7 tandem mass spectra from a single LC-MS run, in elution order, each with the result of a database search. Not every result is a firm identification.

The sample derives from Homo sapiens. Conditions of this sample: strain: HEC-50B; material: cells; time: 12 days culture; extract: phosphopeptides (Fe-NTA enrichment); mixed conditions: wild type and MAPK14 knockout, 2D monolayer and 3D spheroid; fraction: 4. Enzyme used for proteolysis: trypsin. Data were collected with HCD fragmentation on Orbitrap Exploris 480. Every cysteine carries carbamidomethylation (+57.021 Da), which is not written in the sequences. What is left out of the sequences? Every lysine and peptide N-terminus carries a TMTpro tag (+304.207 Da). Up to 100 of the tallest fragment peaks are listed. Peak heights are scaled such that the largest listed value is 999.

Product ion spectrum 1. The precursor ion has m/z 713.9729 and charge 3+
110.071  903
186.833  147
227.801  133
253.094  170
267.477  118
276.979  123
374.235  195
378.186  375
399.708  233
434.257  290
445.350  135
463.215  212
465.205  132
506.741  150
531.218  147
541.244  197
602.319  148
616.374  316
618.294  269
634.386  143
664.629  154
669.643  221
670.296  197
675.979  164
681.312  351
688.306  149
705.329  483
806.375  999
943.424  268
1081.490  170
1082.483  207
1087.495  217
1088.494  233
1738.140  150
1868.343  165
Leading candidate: EHDS[+79.9663]AEGSHTSGQSNGR
Reliability: 99%
Alternatives: none close
Mass error: +1.4 ppm; Share of listed intensity explained: 59%
Ions assigned: y(6) (618.294) | y(7) (705.329) | y(8) (806.375) | y(9) (943.424) | y(11) (1087.495) | b(1) (434.257) | y(7)-NH3 (688.306) | y(9)-H2O(2+) (463.215) | b(4)-H3PO4(2+) (378.186) | b(7)-H3PO4(2+) (506.741) | prec-H3PO4(3+) (681.312) | int. HD (253.094) | imm(H) (110.071) | y(11) iso1 (1088.494)

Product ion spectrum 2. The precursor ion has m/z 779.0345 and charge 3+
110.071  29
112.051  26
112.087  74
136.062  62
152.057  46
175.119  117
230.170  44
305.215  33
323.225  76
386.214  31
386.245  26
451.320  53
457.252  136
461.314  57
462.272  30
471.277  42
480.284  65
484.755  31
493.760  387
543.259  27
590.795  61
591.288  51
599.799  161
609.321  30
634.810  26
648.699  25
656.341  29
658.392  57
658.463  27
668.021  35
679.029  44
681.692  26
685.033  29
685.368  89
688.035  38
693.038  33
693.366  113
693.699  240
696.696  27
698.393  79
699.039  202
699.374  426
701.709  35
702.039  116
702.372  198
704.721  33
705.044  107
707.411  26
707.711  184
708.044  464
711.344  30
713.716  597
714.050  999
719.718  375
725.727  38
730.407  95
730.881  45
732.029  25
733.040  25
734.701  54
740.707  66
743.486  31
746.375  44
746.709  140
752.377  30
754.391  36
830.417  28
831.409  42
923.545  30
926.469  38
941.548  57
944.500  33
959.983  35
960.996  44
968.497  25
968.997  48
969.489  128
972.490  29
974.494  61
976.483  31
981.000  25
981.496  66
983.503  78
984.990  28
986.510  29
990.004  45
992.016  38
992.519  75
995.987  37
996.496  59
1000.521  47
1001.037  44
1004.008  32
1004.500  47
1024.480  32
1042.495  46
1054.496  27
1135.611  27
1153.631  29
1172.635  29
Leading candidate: RQS[+79.9663]LTS[+79.9663]PDSQSARPANR
Reliability: 75%
Alternatives: RQSLT[+79.9663]S[+79.9663]PDSQSARPANR (prob. 10%); RQS[+79.9663]LT[+79.9663]SPDSQSARPANR (prob. 10%)
Ions assigned for the leading candidate: y(1) (175.119) | y(4) (457.252) | y(7)(2+) (386.214) | y(9) (986.510) | y(9)(2+) (493.760) | y(11)(2+) (599.799) | b(1) (461.314) | y(7)-NH3 (754.391) | y(9)-H2O (968.497) | y(9)-NH3 (969.489) | y(9)-H2O(2+) (484.755) | y(11)-H2O(2+) (590.795) | y(11)-NH3(2+) (591.288) | b(3)-H3PO4 (658.392) | b(4)-H3PO4(2+) (386.245) | prec-H3PO4(3+) (746.375) | imm(R-NH3) (112.087) | cleaved tag (305.215)

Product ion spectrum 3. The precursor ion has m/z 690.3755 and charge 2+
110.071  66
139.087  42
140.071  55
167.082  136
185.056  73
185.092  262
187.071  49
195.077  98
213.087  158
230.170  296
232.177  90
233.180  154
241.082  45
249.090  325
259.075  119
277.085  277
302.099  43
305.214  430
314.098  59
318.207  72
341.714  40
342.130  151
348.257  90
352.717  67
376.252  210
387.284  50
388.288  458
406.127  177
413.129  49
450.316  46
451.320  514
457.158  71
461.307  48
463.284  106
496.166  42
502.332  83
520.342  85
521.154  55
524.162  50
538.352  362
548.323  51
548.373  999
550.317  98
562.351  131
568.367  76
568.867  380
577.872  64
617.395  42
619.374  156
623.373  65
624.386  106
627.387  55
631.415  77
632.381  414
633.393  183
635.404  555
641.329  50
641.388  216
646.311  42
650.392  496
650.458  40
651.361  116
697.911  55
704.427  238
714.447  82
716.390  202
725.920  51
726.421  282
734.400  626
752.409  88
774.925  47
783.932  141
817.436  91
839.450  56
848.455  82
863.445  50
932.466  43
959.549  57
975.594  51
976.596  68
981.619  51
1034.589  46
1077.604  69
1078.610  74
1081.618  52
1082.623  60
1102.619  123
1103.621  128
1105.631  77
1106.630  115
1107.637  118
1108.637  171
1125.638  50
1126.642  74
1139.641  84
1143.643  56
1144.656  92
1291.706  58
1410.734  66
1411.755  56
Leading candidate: ASSTT[+79.9663]PK
Reliability: 98%
Alternatives: none close
Mass error: +0.7 ppm; Share of listed intensity explained: 25%
Ions assigned: y(1) (451.320) | y(2) (548.373) | b(1) (376.252) | b(2) (463.284) | b(3) (550.317) | b(4) (651.361) | y(3)-H3PO4 (631.415) | b(5)-H3PO4 (734.400) | a(1) (348.257) | a(4) (623.373) | prec-H3PO4(2+) (641.388) | cleaved tag (305.214)

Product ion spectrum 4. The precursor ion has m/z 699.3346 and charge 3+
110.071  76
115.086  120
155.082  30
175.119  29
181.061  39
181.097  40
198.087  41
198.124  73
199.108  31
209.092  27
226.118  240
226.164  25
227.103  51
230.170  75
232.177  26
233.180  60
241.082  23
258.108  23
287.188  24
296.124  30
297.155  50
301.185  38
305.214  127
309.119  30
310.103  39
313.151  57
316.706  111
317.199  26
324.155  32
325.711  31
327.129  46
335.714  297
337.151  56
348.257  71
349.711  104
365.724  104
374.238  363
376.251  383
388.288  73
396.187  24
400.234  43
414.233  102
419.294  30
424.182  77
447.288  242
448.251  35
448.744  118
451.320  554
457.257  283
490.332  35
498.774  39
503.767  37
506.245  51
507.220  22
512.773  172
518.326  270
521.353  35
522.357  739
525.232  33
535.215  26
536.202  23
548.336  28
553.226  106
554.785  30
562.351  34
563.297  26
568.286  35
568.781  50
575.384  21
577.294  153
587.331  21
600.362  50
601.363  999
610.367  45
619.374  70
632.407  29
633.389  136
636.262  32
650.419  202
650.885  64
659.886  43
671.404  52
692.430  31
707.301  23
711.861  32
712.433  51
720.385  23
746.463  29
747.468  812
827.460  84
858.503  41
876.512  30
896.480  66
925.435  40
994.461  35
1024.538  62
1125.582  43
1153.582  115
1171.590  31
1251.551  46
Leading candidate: AAAT[+79.9663]PES[+79.9663]QEPQAK
Reliability: 99%
Alternatives: none close
Mass error: -3.1 ppm; Share of listed intensity explained: 60%
Ions assigned: y(1) (451.320) | y(1)(2+) (226.164) | y(2) (522.357) | y(3) (650.419) | y(3)(2+) (325.711) | y(4) (747.468) | y(4)(2+) (374.238) | y(5) (876.512) | b(1) (376.251) | b(2) (447.288) | b(3) (518.326) | b(6) (925.435) | y(3)-H2O (632.407) | y(3)-NH3 (633.389) | y(3)-NH3(2+) (317.199) | y(4)-NH3(2+) (365.724) | y(5)-H2O (858.503) | b(4)-H3PO4 (601.363) | b(6)-H3PO4 (827.460) | b(7)-H3PO4 (994.461) | b(9)-H3PO4 (1251.551) | a(1) (348.257) | a(2) (419.294) | a(3) (490.332) | int. PQ-CO (198.124) | int. PE-CO (199.108) | int. PE-H2O (209.092) | int. PQ (226.118) | int. PE (227.103) | int. QE (258.108) | int. PQA (297.155) | cleaved tag (305.214)

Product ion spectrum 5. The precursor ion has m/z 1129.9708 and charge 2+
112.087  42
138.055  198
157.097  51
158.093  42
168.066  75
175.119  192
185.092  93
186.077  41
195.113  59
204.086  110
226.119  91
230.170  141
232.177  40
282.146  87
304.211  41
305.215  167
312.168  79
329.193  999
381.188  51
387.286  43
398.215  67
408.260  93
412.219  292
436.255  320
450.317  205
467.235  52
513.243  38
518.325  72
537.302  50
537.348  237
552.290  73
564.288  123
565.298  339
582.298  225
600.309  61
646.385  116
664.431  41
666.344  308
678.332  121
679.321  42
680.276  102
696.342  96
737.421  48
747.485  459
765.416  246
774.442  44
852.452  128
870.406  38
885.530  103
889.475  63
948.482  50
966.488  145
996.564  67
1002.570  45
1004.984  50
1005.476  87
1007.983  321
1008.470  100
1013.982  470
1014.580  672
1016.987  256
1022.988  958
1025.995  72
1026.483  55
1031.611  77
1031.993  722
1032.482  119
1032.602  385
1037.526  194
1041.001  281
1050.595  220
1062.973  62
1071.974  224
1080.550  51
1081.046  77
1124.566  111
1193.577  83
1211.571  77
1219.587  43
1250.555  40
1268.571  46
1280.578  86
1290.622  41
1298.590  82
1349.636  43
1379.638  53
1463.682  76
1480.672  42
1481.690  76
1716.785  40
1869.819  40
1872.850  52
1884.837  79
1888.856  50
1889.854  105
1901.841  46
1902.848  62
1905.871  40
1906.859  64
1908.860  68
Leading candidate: METVSNASS[+79.9663]SSNPSS[+79.9663]PGR
Reliability: 70%
Alternatives: METVSNASSSS[+79.9663]NPSS[+79.9663]PGR (prob. 10%); METVSNAS[+79.9663]SSSNPSS[+79.9663]PGR (prob. 10%)
Ions assigned for the leading candidate: y(1) (175.119) | y(3) (329.193) | y(6) (680.276) | b(1) (436.255) | b(2) (565.298) | b(3) (666.344) | b(4) (765.416) | b(5) (852.452) | b(6) (966.488) | b(7) (1037.526) | b(8) (1124.566) | y(1)-NH3 (158.093) | y(3)-NH3 (312.168) | y(4)-H3PO4 (398.215) | y(6)-H3PO4 (582.298) | y(7)-H3PO4 (696.342) | y(9)-H3PO4 (870.406) | b(6)-H2O (948.482) | b(9)-H3PO4 (1193.577) | b(12)-H3PO4 (1481.690) | a(1) (408.260) | a(2) (537.302) | a(4) (737.421) | imm(R-NH3) (112.087) | cleaved tag (305.215)

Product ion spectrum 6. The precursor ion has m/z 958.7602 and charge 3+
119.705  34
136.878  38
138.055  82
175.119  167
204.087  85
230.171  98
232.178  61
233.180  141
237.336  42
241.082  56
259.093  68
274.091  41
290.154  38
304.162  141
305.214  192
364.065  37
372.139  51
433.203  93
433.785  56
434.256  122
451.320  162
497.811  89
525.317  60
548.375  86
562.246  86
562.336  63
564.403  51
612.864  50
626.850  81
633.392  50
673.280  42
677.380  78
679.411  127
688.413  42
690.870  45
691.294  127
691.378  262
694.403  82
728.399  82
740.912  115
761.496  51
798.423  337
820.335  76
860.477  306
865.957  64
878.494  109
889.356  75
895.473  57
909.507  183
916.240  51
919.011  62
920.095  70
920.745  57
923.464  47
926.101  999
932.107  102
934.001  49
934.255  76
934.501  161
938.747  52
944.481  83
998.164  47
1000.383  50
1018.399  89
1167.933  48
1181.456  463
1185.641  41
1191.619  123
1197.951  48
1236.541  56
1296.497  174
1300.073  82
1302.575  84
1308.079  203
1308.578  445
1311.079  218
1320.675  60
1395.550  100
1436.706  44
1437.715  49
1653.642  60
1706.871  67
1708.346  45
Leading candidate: EKQEEEVDYES[+79.9663]EEEEER
Reliability: 99%
Alternatives: none close
Mass error: -1.3 ppm; Share of listed intensity explained: 46%
Ions assigned: y(1) (175.119) | y(2) (304.162) | y(3) (433.203) | y(4) (562.246) | y(5) (691.294) | y(6) (820.335) | b(1) (434.256) | b(2)(2+) (433.785) | b(3)(2+) (497.811) | b(4)(2+) (562.336) | b(5)(2+) (626.850) | b(6)(2+) (691.378) | b(7)(2+) (740.912) | b(8)(2+) (798.423) | b(10)(2+) (944.481) | y(5)-H2O (673.280) | y(7)-H3PO4 (889.356) | y(8)-H3PO4 (1018.399) | y(9)-H3PO4 (1181.456) | y(10)-H3PO4 (1296.497) | y(11)-H3PO4 (1395.550) | y(13)-H3PO4 (1653.642) | prec-H3PO4(3+) (926.101) | int. EE-H2O (241.082) | int. EE (259.093) | cleaved tag (305.214)

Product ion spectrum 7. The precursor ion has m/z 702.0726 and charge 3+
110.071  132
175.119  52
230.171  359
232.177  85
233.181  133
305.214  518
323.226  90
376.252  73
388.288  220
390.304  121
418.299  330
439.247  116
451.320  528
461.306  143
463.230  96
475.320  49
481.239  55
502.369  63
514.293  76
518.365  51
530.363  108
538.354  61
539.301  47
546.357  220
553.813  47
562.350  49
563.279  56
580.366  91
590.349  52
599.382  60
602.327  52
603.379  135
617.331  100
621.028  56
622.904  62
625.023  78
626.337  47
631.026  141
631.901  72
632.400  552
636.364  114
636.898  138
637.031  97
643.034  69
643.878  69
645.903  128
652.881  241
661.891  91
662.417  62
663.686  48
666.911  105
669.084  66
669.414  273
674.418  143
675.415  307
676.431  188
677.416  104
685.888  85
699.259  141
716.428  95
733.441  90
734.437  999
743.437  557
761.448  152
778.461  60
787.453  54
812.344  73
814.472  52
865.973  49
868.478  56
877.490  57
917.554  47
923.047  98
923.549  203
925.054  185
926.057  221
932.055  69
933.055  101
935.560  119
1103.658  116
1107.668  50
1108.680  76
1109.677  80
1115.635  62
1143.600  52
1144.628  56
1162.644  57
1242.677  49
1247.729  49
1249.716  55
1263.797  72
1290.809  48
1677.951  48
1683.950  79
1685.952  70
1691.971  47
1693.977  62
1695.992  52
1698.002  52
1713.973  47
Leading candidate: LQQS[+79.9663]PKPGEK
Reliability: 99%
Alternatives: none close
Mass error: +2.3 ppm; Share of listed intensity explained: 40%
Ions assigned: y(1) (451.320) | y(2) (580.366) | y(4) (734.437) | y(6) (1263.797) | y(6)(2+) (632.400) | b(1) (418.299) | b(2) (546.357) | b(3) (674.418) | b(6)(2+) (685.888) | y(2)-H2O (562.350) | y(4)-H2O (716.428) | y(7)-H3PO4(2+) (666.911) | b(4)-H3PO4 (743.437) | b(6)-H3PO4(2+) (636.898) | b(9)-H3PO4(2+) (778.461) | a(1) (390.304) | a(2) (518.365) | prec-H3PO4(3+) (669.414) | cleaved tag (305.214)